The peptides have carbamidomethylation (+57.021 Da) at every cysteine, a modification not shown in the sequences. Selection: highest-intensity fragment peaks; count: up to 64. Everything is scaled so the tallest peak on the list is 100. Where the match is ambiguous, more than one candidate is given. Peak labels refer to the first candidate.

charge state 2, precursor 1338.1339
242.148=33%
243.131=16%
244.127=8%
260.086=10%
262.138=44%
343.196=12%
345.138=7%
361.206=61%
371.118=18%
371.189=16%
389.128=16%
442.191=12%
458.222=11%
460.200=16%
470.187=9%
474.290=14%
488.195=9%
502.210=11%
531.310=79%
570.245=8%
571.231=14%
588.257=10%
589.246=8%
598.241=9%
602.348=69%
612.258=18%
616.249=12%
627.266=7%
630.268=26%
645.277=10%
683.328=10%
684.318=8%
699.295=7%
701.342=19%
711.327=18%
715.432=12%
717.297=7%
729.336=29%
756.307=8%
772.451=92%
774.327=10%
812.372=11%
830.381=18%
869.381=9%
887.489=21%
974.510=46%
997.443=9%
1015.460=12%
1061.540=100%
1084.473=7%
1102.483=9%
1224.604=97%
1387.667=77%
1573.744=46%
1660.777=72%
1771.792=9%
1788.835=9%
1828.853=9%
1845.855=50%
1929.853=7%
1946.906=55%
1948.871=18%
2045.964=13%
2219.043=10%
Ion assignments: y11 = 1061.54; y12 = 1224.60; y8 = 772.45; y5 = 531.31; y13 = 1387.67; y15 = 1660.78; y6 = 602.35; y3 = 361.21; y18 = 1946.91; y17 = 1845.86; y10 = 974.51; y14 = 1573.74; y2 = 262.14; b3 = 242.15; b8 = 729.34; b7 = 630.27; a8 = 701.34; b8-H2O = 711.33; b7-H2O = 612.26; b9 = 830.38; internal IE = 243.13; b4 = 371.19; internal ESGD = 389.13; y4 = 474.29; y19 = 2045.96; y7 = 715.43; b11 = 1015.46; y3-H2O = 343.20; b5 = 458.22; b9-H2O = 812.37; internal SGD = 260.09; y16-NH3 = 1771.79; y16 = 1788.84; y2-H2O = 244.13
Proposed sequence: GAIESGDVTGQSWYYSSDGLAGIVDK
Confidence in the match: 99%
Calculated mass: 2674.2399 Da; Precursor error: +5.0 ppm; Share of listed intensity explained: 80%; Bond coverage: 20 of 25; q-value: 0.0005; Measured neutral mass: 2674.253 Da; Order not fixed by the main ion series: G1-I3, G6-D7, S17-D18, D25-K26

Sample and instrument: The protein sample was treated with trypsin for digestion. The peptide ions were fragmented by HCD; the mass spectrometer was Q Exactive Plus.